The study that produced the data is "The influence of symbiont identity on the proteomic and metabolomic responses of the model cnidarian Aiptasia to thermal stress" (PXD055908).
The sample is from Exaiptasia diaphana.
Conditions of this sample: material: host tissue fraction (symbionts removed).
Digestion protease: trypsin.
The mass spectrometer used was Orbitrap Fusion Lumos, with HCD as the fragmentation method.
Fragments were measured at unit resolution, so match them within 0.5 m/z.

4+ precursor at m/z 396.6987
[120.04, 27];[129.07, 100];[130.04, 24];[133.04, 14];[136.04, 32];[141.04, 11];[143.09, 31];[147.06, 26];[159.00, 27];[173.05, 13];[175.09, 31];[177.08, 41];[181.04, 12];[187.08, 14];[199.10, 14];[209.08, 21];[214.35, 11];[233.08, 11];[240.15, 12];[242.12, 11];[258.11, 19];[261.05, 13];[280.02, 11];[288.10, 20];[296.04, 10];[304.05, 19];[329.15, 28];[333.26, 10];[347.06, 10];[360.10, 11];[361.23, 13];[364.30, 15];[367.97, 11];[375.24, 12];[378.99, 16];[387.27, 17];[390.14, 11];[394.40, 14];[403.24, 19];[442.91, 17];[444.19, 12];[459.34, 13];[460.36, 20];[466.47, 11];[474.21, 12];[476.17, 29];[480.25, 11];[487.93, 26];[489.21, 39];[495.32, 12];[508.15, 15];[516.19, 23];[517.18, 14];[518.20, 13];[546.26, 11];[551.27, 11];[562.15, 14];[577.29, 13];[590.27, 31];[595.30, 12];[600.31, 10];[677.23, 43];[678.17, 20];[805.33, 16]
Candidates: {"DAAHVTALKDEEER": "99%"}
Chemical formula: C65H106N20O26; Theoretical neutral mass: 1582.7587 Da; Precursor error: +4.4 ppm; Intensity explained: 23%; Backbone bonds with an ion: 8 of 13; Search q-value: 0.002; Precursor neutral mass: 1582.766 Da; Residues the ladder does not order: D1-A2, H4-T6, A7-L8
Peak identities:
[120.04, 27] ?;[129.07, 100] ?;[130.04, 24] ?;[133.04, 14] ?;[136.04, 32] ?;[141.04, 11] ?;[143.09, 31] ?;[147.06, 26] ?;[159.00, 27] a(2);[173.05, 13] ?;[175.09, 31] y(1);[177.08, 41] ?;[181.04, 12] ?;[187.08, 14] b(2);[199.10, 14] ?;[209.08, 21] ?;[214.35, 11] ?;[233.08, 11] ?;[240.15, 12] ?;[242.12, 11] ?;[258.11, 19] b(3);[261.05, 13] ?;[280.02, 11] ?;[288.10, 20] ?;[296.04, 10] ?;[304.05, 19] y(2);[329.15, 28] ?;[333.26, 10] ?;[347.06, 10] ?;[360.10, 11] ?;[361.23, 13] ?;[364.30, 15] ?;[367.97, 11] ?;[375.24, 12] ?;[378.99, 16] ?;[387.27, 17] ?;[390.14, 11] b(8)++;[394.40, 14] ?;[403.24, 19] ?;[442.91, 17] ?;[444.19, 12] ?;[459.34, 13] ?;[460.36, 20] ?;[466.47, 11] ?;[474.21, 12] ?;[476.17, 29] b(5)-H2O;[480.25, 11] ?;[487.93, 26] ?;[489.21, 39] ?;[495.32, 12] y(8)++;[508.15, 15] ?;[516.19, 23] ?;[517.18, 14] ?;[518.20, 13] ?;[546.26, 11] ?;[551.27, 11] ?;[562.15, 14] y(4);[577.29, 13] b(6)-H2O;[590.27, 31] ?;[595.30, 12] b(6) or y(10)++;[600.31, 10] ?;[677.23, 43] y(5);[678.17, 20] y(5) M+1;[805.33, 16] y(6)